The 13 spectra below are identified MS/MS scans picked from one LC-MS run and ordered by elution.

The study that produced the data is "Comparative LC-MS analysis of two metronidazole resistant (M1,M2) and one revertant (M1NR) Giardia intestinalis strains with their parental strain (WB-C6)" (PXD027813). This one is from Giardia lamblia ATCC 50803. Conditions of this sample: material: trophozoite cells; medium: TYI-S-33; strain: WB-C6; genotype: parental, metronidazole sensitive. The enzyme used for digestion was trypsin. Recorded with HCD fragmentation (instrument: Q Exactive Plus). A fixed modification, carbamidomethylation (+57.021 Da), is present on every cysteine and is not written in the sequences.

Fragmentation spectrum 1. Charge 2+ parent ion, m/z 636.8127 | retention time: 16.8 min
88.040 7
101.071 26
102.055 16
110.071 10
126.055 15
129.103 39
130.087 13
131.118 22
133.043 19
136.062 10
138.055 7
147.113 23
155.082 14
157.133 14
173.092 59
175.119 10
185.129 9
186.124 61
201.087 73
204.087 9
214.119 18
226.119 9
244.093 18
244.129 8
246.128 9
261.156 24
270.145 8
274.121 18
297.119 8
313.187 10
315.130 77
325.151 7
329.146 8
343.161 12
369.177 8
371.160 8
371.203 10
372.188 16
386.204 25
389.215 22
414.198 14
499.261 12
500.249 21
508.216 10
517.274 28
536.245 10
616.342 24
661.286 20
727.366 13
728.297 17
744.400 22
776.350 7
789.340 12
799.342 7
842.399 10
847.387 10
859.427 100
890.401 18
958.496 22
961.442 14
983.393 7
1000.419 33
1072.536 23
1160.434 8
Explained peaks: 88.040: Imm-D; 101.071: Imm-Q; 102.055: Imm-E; 129.103: y1-H2O; 130.087: y1-NH3; 147.113: y1; 173.092: a2; 186.124: NV-CO internal; 201.087: b2; 214.119: NV internal; 244.093: EN internal; 244.129: y2-NH3; 261.156: y2; 297.119: b3-H2O; 315.130: b3; 325.151: ENV-H2O internal; 329.146: NVD internal; 343.161: ENV internal; 371.203: y3-H2O; 372.188: y3-NH3; 386.204: a4; 389.215: y3; 414.198: b4; 499.261: y4-H2O; 500.249: y4-NH3; 517.274: y4; 616.342: y5; 744.400: y6; 842.399: y7-NH3; 859.427: y7; 958.496: y8; 1072.536: y9
Rank 1: AENVDQVQQNK (almost certain)
Modifications: none
Calculated monoisotopic mass: 1271.6106 Da
Precursor error: +0.2 ppm
Share of listed intensity explained: 68%
Cleavages seen: 9 of 10
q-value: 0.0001

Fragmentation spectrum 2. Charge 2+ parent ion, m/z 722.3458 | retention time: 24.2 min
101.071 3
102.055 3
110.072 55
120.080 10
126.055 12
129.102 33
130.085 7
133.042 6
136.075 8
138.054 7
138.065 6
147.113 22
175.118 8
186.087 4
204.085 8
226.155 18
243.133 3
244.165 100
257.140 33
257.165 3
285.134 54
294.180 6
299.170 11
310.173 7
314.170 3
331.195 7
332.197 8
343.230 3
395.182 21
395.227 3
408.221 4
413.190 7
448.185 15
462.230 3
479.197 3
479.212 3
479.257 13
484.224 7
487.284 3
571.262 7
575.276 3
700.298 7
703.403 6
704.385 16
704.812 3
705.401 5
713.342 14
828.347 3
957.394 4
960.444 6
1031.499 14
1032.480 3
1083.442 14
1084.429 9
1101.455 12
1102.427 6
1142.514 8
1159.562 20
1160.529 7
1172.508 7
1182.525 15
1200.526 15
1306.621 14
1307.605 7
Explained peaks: 101.071: Imm-Q; 102.055: Imm-E; 110.072: Imm-H; 120.080: Imm-F; 129.102: y1-H2O; 130.085: y1-NH3; 147.113: y1; 226.155: y2-H2O; 244.165: y2; 257.140: a2; 285.134: b2; 343.230: y3; 395.182: b3-H2O; 413.190: b3; 479.212: b8^2+; 484.224: b4; 487.284: y5; 571.262: b5; 700.298: b6; 713.342: precursor-H2O^2+; 957.394: b8; 960.444: y9; 1031.499: y10; 1083.442: b10-H2O; 1084.429: b10-NH3; 1101.455: b10; 1142.514: y11-NH3; 1159.562: y11; 1182.525: b11-H2O; 1200.526: b11; 1306.621: y12
Rank 1: HFQASEQEGSVPK (almost certain)
Modifications: none
Calculated monoisotopic mass: 1442.6790 Da
Precursor error: -1.4 ppm
Share of listed intensity explained: 72%
Cleavages seen: 10 of 12
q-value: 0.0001

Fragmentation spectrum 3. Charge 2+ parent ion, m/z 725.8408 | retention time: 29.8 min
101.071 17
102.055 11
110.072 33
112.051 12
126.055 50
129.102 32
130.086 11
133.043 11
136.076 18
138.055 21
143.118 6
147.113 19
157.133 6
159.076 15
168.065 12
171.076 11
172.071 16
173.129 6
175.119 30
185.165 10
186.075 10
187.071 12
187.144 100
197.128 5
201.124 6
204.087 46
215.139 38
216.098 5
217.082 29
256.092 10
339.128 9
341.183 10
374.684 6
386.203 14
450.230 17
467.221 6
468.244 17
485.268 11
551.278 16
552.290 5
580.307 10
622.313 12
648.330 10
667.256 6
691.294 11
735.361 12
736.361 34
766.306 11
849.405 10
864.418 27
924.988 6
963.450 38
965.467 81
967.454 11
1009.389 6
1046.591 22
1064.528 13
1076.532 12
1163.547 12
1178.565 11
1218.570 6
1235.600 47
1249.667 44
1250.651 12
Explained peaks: 175.119: y1; 217.082: b2; 648.330: y6; 735.361: y7; 849.405: y8; 963.450: y9; 1076.532: y10
Rank 1: TDASLNNSDTASVR (highly likely)
Modifications: none
Calculated monoisotopic mass: 1449.6696 Da
Precursor error: -1.7 ppm
Share of listed intensity explained: 12%
Cleavages seen: 7 of 13
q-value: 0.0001

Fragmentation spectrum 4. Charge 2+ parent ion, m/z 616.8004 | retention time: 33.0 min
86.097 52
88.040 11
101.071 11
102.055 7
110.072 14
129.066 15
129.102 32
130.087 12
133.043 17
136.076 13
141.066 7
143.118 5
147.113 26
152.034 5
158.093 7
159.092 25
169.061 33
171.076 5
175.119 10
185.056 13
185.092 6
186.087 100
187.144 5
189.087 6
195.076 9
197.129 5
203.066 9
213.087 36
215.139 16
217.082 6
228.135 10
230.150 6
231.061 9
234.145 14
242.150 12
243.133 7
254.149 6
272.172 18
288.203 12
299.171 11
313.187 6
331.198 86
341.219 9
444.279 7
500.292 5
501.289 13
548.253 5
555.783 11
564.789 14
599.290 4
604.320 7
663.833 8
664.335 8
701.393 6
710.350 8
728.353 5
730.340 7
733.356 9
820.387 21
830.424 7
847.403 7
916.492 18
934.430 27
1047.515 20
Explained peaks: 86.097: Imm-L/I; 101.071: Imm-Q; 102.055: Imm-E; 129.102: y1-H2O; 130.087: y1-NH3; 133.043: Imm-C(cam); 147.113: y1; 158.093: a2; 169.061: b2-NH3; 185.092: PS internal; 186.087: b2; 189.087: SE-CO internal; 217.082: SE internal; 228.135: LN internal; 234.145: y2; 242.150: QL internal; 299.171: b3; 313.187: y3-H2O; 331.198: y3; 444.279: y4; 733.356: y6; 820.387: y7; 934.430: y8; 1047.515: y9
Rank 1: GQLNSECIPSK (almost certain)
Modifications: only the fixed ones
Calculated monoisotopic mass: 1231.5867 Da
Precursor error: -0.4 ppm
Share of listed intensity explained: 57%
Cleavages seen: 8 of 10
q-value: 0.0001

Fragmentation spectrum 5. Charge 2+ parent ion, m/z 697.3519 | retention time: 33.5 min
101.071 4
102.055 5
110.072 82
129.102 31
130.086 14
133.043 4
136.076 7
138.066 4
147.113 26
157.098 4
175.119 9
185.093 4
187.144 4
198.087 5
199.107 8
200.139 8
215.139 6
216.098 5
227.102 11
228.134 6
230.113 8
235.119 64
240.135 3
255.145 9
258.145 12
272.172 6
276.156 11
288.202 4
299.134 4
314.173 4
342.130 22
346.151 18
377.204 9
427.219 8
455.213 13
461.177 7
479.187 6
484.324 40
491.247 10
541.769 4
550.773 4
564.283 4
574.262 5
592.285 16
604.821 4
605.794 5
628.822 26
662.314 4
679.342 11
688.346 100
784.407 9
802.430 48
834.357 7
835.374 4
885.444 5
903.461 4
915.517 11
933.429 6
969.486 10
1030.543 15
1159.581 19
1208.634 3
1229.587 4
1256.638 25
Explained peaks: 102.055: Imm-E; 110.072: Imm-H; 129.102: y1-H2O; 130.086: y1-NH3; 147.113: y1; 187.144: LT-CO internal; 198.087: TN-H2O internal; 199.107: PE-CO internal; 215.139: LT internal; 216.098: TN internal; 227.102: PE internal; 235.119: b2; 258.145: y2-H2O; 276.156: y2; 342.130: PED internal; 346.151: b3-H2O; 377.204: y3; 455.213: PEDL internal; 461.177: b4-H2O; 479.187: b4; 491.247: y4; 550.773: b10-H2O^2+; 574.262: b5-H2O; 628.822: y11^2+; 688.346: precursor-H2O^2+; 784.407: b7-H2O; 802.430: y7; 885.444: b8-H2O; 903.461: b8; 915.517: y8; 1030.543: y9; 1159.581: y10; 1229.587: b11-H2O; 1256.638: y11
Rank 1: HPEDLPLTNTEK (almost certain)
Modifications: none
Calculated monoisotopic mass: 1392.6885 Da
Precursor error: +0.5 ppm
Share of listed intensity explained: 75%
Cleavages seen: 9 of 11
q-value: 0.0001

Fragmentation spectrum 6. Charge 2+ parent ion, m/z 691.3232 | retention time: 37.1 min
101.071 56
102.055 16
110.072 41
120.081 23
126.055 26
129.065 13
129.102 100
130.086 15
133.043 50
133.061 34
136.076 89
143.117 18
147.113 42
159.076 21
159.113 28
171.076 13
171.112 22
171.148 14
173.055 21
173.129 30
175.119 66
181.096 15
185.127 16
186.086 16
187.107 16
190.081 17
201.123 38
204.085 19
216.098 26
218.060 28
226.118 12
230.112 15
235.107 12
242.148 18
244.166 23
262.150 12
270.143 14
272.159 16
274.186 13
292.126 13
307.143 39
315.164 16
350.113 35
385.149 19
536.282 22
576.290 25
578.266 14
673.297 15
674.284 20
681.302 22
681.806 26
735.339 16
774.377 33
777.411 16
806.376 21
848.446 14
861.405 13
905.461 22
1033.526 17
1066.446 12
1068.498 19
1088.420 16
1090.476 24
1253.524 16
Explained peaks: 102.055: Imm-E; 120.081: Imm-F; 136.076: Imm-Y; 175.119: y1; 774.377: y6; 861.405: y7; 1090.476: y9; 1253.524: y10
Rank 1: KYDNSPFPEER (almost certain)
Modifications: none
Calculated monoisotopic mass: 1380.6310 Da
Precursor error: +0.6 ppm
Share of listed intensity explained: 18%
Cleavages seen: 5 of 10
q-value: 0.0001

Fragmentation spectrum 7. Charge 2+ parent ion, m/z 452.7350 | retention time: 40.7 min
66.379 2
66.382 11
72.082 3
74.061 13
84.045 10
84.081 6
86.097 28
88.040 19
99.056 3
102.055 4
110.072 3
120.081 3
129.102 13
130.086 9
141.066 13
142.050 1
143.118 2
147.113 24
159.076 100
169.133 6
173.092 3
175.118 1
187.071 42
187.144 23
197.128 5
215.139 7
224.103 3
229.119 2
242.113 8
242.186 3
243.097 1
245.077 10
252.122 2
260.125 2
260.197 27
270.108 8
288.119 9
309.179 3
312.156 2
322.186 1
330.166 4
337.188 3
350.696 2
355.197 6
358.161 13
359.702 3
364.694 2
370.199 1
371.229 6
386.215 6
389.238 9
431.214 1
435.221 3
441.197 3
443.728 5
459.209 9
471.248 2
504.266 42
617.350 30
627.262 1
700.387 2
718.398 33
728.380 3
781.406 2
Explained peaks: 74.061: Imm-T; 84.045: Imm-E-H2O; 84.081: Imm-K-NH3; 86.097: Imm-L/I; 88.040: a1; 102.055: Imm-E; 129.102: y1-H2O; 130.086: y1-NH3; 147.113: y1; 159.076: a2; 173.092: AT internal; 187.071: b2; 187.144: TI-CO internal; 197.128: TI-H2O internal; 215.139: TI internal; 229.119: ID internal; 242.186: y2-H2O; 245.077: DE internal; 260.125: a3; 260.197: y2; 270.108: b3-H2O; 288.119: b3; 309.179: y5^2+; 312.156: TID-H2O internal; 330.166: TID internal; 350.696: y6-H2O^2+; 358.161: IDE internal; 359.702: y6^2+; 371.229: y3-H2O; 386.215: y7-H2O^2+; 389.238: y3; 443.728: precursor-H2O^2+; 459.209: TIDE internal; 471.248: IDEL internal; 504.266: y4; 617.350: y5; 627.262: b6-H2O; 700.387: y6-H2O; 718.398: y6
Rank 1: DATIDELK (almost certain)
Modifications: none
Calculated monoisotopic mass: 903.4549 Da
Precursor error: +0.6 ppm
Share of listed intensity explained: 86%
Cleavages seen: 6 of 7
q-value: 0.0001

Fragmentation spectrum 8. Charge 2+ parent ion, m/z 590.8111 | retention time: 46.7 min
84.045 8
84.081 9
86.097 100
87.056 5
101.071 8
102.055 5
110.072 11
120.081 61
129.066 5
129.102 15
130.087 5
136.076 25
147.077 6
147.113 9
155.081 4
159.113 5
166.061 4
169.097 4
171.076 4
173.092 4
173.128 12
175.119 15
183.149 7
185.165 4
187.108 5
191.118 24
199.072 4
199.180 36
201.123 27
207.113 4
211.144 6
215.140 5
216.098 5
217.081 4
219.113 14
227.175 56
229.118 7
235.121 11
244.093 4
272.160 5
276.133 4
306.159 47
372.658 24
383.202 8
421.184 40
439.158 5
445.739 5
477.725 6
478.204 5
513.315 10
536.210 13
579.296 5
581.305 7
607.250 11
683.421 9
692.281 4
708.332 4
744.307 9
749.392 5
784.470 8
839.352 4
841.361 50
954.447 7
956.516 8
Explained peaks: 84.045: Imm-E-H2O; 86.097: Imm-L/I; 102.055: Imm-E; 110.072: Imm-H; 175.119: y1; 183.149: LP-CO internal; 199.180: a2; 211.144: LP internal; 227.175: b2; 306.159: y2; 372.658: y6^2+; 421.184: y3; 439.158: HEGD internal; 477.725: y8^2+; 478.204: y4; 536.210: PHEGD internal; 607.250: y5; 744.307: y6; 841.361: y7; 954.447: y8
Rank 1: LLLPHEGDMR (almost certain)
Modifications: none
Calculated monoisotopic mass: 1179.6070 Da
Precursor error: +0.5 ppm
Share of listed intensity explained: 54%
Cleavages seen: 8 of 9
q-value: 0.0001

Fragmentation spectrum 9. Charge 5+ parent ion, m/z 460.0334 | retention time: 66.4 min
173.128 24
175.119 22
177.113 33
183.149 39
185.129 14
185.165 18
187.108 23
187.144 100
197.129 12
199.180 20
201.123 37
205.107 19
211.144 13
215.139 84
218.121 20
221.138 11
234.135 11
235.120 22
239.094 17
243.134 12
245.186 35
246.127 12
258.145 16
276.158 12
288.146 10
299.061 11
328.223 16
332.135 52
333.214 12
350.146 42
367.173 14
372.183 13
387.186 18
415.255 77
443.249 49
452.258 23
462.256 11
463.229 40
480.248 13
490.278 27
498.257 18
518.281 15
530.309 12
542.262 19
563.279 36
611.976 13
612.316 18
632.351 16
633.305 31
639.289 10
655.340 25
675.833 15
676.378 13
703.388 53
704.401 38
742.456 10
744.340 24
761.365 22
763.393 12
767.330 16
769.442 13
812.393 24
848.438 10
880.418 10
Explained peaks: 235.120: b2; 332.135: b3-H2O; 333.214: y3; 350.146: b3; 462.256: y4; 463.229: b4; 611.976: y16^3+; 612.316: y16^3+ 13C; 675.833: y12^2+; 812.393: y14^2+; 848.438: y8
Rank 1: HPDIPICIHLDHGDTLESVK (highly likely)
Modifications: only the fixed ones
Calculated monoisotopic mass: 2295.1318 Da
Precursor error: -0.5 ppm
Share of listed intensity explained: 17%
Cleavages seen: 8 of 19
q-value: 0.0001

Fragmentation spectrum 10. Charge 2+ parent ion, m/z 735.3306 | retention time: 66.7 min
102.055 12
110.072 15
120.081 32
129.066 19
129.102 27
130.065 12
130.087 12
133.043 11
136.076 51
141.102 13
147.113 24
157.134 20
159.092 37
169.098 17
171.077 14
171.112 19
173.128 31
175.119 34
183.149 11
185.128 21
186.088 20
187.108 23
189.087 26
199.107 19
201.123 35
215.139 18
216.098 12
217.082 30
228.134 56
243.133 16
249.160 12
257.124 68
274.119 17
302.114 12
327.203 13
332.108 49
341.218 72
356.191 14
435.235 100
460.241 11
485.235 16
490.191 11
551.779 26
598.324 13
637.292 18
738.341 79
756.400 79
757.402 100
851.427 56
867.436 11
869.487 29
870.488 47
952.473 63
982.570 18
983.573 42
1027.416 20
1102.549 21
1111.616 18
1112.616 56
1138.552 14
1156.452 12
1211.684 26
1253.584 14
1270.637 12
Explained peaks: 102.055: Imm-E; 136.076: Imm-Y; 159.092: Imm-W; 175.119: y1; 189.087: a2; 217.082: b2; 332.108: b3; 435.235: y3; 637.292: y5; 738.341: y6; 851.427: y7; 952.473: y8; 1138.552: y9; 1253.584: y10
Rank 1: SEDWTITSDPYR (almost certain)
Modifications: none
Calculated monoisotopic mass: 1468.6470 Da
Precursor error: -0.3 ppm
Share of listed intensity explained: 31%
Cleavages seen: 8 of 11
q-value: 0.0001
Probably co-isolated: AGQVEIIPNELGAR [z=2] - 129.066: b2; 257.124: b3; 356.191: b4; 485.235: b5; 756.400: y7; 869.487: y8; 982.570: y9; 1111.616: y10

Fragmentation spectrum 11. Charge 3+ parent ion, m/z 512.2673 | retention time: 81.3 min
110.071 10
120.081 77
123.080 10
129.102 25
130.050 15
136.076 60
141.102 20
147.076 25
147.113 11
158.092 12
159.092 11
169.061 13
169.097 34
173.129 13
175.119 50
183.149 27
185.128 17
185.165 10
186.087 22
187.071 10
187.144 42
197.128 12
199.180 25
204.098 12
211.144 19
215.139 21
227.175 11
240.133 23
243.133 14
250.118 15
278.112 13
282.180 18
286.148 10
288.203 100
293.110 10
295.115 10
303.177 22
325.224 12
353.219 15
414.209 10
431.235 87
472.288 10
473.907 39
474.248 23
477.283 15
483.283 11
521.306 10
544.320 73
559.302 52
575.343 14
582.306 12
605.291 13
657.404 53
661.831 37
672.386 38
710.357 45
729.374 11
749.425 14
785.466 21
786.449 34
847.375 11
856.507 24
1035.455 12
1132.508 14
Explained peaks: 136.076: Imm-Y; 158.092: a2; 169.061: b2-NH3; 175.119: y1; 186.087: b2; 286.148: y2-NH3; 303.177: y2; 414.209: y3-NH3; 431.235: y3; 544.320: y4; 657.404: y5; 786.449: y6
Rank 1: ANYESALELIQQR (almost certain)
Modifications: none
Calculated monoisotopic mass: 1533.7787 Da
Precursor error: +0.9 ppm
Share of listed intensity explained: 28%
Cleavages seen: 7 of 12
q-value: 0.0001

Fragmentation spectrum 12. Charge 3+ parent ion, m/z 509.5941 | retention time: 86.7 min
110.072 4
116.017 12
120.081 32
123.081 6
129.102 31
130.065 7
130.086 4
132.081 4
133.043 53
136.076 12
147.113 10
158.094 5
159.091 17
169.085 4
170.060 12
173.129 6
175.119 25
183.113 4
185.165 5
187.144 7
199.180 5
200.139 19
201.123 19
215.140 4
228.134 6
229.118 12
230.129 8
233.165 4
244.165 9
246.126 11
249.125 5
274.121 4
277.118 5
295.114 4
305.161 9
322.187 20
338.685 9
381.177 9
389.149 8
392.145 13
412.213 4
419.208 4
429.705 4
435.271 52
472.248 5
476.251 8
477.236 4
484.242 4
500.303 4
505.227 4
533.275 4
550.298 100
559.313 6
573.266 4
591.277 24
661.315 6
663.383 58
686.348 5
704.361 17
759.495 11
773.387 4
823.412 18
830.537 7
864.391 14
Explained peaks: 120.081: Imm-F; 133.043: Imm-C(cam); 158.094: y1-NH3; 175.119: y1; 183.113: b2-NH3; 200.139: b2; 201.123: DL-CO internal; 229.118: DL internal; 246.126: LC-CO internal; 249.125: FE-CO internal; 274.121: LC internal; 277.118: FE internal; 305.161: y2-NH3; 322.187: y2; 389.149: DLC internal; 392.145: FED internal; 412.213: y6^2+; 435.271: y3; 476.251: b4; 505.227: FEDL internal; 533.275: y4-NH3; 550.298: y4; 573.266: b5-H2O; 591.277: b5; 663.383: y5; 686.348: b6-H2O; 704.361: b6; 823.412: y6; 864.391: b7
Rank 1: AKFEDLCIDLFR (almost certain)
Modifications: only the fixed ones
Calculated monoisotopic mass: 1525.7599 Da
Precursor error: +0.4 ppm
Share of listed intensity explained: 68%
Cleavages seen: 9 of 11
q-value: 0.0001

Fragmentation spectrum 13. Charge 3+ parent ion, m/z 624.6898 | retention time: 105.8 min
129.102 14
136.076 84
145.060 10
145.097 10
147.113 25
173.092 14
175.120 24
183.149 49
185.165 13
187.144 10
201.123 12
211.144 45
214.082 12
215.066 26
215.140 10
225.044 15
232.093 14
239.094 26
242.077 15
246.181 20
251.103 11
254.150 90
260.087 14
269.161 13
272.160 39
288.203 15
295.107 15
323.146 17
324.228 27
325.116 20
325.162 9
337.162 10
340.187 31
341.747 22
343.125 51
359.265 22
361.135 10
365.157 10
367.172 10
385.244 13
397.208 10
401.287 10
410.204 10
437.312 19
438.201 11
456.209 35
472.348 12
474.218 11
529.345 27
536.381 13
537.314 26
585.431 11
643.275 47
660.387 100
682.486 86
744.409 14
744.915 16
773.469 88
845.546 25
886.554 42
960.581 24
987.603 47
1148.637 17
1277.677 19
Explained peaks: 129.102: y1-H2O; 136.076: Imm-Y; 145.097: a2; 147.113: y1; 173.092: b2; 246.181: y2; 254.150: b3-H2O; 272.160: b3; 324.228: IPI internal; 340.187: PIE internal; 341.747: y6^2+; 359.265: y3; 385.244: b4; 397.208: PIEG internal; 437.312: PLII internal; 472.348: y4; 536.381: PLIIV internal; 585.431: y5; 643.275: PIEGMD internal; 682.486: y6; 744.409: y13^2+; 744.915: y13^2+ 13C; 845.546: y7; 960.581: y8; 1148.637: y10; 1277.677: y11
Rank 1: ATVIPIEGMDYPLIIVK (almost certain)
Modifications: none
Calculated monoisotopic mass: 1871.0478 Da
Precursor error: -0.1 ppm
Share of listed intensity explained: 45%
Cleavages seen: 13 of 16
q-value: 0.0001